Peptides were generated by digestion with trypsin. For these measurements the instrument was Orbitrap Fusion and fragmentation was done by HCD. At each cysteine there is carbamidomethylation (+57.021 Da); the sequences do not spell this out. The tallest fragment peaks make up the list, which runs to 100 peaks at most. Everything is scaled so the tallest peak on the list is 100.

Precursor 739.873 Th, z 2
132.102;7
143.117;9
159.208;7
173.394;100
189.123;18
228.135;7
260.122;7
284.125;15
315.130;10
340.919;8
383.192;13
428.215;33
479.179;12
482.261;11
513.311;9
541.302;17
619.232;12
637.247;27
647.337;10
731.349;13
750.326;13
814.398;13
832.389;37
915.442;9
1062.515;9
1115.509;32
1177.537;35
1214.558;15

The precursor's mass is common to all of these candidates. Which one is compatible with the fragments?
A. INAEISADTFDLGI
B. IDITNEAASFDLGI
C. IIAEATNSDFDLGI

It's A: INAEISADTFDLGI. Series b and y, matched ions: 9 for A, 5 for B and 5 for C.

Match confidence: 99%
Fragment annotation: {"y1": 132.102, "y2": 189.123, "b2": 228.135, "b4": 428.215, "b5": 541.302, "b8": 814.398, "b9": 915.442, "b10": 1062.515, "b11": 1177.537, "y6-H2O": 647.337, "internal NAE": 315.130, "internal DTFD": 479.179}